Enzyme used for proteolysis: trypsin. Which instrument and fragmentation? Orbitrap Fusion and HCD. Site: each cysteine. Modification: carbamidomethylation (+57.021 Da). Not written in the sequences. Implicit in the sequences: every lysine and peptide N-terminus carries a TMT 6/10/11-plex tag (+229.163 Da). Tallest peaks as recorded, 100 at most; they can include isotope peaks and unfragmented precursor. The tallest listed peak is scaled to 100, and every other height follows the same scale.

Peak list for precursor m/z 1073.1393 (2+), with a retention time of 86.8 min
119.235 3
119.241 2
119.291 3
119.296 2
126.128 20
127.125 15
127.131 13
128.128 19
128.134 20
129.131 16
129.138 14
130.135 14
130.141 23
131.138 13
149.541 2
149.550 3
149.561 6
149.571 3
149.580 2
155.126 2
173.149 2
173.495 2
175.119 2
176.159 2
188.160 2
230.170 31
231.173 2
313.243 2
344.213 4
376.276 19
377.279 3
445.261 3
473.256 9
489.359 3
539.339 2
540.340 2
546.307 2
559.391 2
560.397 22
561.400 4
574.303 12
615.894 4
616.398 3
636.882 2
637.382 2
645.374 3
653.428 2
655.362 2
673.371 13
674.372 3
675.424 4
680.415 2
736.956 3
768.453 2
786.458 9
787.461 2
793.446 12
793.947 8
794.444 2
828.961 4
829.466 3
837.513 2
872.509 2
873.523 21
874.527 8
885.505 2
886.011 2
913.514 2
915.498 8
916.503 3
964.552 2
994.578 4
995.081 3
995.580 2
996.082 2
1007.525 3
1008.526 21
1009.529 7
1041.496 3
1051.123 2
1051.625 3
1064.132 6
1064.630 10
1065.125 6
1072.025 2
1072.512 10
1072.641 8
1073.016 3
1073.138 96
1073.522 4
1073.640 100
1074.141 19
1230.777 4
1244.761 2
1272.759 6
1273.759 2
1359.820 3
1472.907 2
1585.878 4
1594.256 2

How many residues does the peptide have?
13 residues.

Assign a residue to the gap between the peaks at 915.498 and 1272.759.
Peak-to-peak difference 357.261; matches lysine (K) with a TMT 6/10/11-plex tag, residue mass 357.258.

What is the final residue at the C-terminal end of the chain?
That is lysine (K).

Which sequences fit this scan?
NETVIEKPTDALK (confident)

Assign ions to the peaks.
ion	m/z
y1	376.276
y2	489.359
y3	560.397
y4	675.424
y6	873.523
y7	1230.777
y7²⁺	615.894
y8	1359.820
y8²⁺	680.415
y9	1472.907
y9²⁺	736.956
b1	344.213
b2	473.256
b3	574.303
b4	673.371
b5	786.458
b6	915.498
b7	1272.759
b7²⁺	636.882
b10	1585.878
b10²⁺	793.446
b11²⁺	828.961
b12²⁺	885.505
b4-H2O	655.362
a2	445.261
a3	546.307
a4	645.374
a7	1244.761
precursor-H2O²⁺	1064.132
precursor-NH3²⁺	1064.630
precursor²⁺	1073.138
cleaved tag	230.170
reporter ion	126.128
reporter ion	127.125
reporter ion	127.131
reporter ion	128.128
reporter ion	128.134
reporter ion	129.131
reporter ion	129.138
reporter ion	130.135
reporter ion	130.141
reporter ion	131.138
cleaved tag M+1	231.173
y1 M+1	377.279
y3 M+1	561.400
y7²⁺ M+1	616.398
b7²⁺ M+1	637.382
b4 M+1	674.372
b5 M+1	787.461
b10²⁺ M+1	793.947
b10²⁺ M+2	794.444
b11²⁺ M+1	829.466
y6 M+1	874.527
b12²⁺ M+1	886.011
b6 M+1	916.503
precursor-NH3²⁺ M+1	1065.125
precursor²⁺ M+1	1073.640
precursor²⁺ M+2	1074.141
b7 M+1	1273.759

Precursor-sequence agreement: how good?
A theoretical m/z of 1073.1403 puts the error at -1.0 ppm.

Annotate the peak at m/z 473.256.
The peak at m/z 473.256 is b2: the first 2 residues (NE), charge 1+.